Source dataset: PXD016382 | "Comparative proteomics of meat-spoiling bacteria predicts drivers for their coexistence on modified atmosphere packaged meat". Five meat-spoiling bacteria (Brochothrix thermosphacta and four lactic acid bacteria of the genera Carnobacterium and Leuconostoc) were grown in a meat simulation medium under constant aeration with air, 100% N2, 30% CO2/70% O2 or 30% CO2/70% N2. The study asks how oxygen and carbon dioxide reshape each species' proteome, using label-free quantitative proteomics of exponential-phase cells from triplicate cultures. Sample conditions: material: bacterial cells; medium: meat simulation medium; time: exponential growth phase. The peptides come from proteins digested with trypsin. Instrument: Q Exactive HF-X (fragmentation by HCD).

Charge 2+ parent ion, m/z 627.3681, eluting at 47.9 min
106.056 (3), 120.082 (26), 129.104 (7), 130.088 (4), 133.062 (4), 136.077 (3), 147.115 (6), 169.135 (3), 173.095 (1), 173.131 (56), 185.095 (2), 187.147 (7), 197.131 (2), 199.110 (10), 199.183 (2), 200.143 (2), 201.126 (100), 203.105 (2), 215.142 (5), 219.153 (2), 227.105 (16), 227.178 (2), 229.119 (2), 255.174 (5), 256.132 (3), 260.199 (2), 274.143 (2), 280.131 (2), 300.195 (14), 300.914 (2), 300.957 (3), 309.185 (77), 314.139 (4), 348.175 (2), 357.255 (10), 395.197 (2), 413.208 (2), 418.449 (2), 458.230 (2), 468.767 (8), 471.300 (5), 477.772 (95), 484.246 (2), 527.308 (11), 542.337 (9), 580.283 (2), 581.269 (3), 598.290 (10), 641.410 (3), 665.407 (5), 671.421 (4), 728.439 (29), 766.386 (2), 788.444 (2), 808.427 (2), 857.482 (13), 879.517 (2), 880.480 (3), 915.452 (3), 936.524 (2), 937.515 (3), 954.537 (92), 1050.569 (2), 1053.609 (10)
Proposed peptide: SIVPESVANPLK
Estimated probability: 99%
Formula: C56H96N14O18; Backbone bonds with an ion: 10 of 11; Precursor neutral mass: 1252.722 Da
Assignments: {"129.104": "y1-H2O", "130.088": "y1-NH3", "147.115": "y1", "169.135": "int VP-CO", "173.131": "a2", "197.131": "int VP", "199.110": "int PE-CO", "201.126": "b2", "227.105": "int PE", "260.199": "y2", "300.195": "b3", "314.139": "int PES", "357.255": "y3", "413.208": "int VPES", "468.767": "y9-H2O^2", "471.300": "y4", "477.772": "y9^2", "484.246": "int PESVA", "527.308": "y10^2", "542.337": "y5", "598.290": "int PESVAN", "641.410": "y6", "728.439": "y7", "857.482": "y8", "936.524": "y9-H2O", "937.515": "y9-NH3", "954.537": "y9", "1053.609": "y10"}